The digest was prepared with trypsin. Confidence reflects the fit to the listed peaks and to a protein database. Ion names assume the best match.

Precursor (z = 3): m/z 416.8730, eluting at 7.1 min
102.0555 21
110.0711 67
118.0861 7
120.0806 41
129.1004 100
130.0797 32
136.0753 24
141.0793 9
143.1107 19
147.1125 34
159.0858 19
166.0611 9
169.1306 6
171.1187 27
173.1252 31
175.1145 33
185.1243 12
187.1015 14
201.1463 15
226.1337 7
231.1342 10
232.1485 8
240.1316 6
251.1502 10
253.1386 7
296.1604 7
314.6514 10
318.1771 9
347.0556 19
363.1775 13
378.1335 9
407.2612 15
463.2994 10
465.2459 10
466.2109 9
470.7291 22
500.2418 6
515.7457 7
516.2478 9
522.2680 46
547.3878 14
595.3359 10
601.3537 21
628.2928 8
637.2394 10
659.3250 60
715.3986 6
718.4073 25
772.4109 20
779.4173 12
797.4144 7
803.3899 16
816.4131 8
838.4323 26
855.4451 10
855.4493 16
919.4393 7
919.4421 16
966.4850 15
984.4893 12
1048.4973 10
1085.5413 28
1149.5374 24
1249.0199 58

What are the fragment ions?
y1+ = 147.1125 | y4+ = 318.1771 | y5+ = 465.2459 | y6+ = 522.2680 | y7+ = 659.3250 | y8+ = 772.4109 | y9+ = 919.4421 | y10+ = 1048.4973 | y11+ = 1149.5374 | y9-CH4SO+ = 855.4493 | y10-CH4SO+ = 984.4893 | y10-H2O++ = 515.7457 | y11-CH4SO+ = 1085.5413 | int(TEM[Oxidation]) = 378.1335 | immonium E = 102.0555 | immonium H = 110.0711 | immonium F = 120.0806

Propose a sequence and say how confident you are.
VTEM[Oxidation]IHGFGGGK [high]

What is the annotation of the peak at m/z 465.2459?
m/z 465.2459 corresponds to y5+, i.e. the last 5 residues (FGGGK), charge 1+.

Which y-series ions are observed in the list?
y1, y4, y5, y6, y7, y8, y9, y10 and y11.

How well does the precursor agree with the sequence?
That is an error of +0.3 ppm, since the calculated m/z is 416.8729.

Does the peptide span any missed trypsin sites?
Count: 0.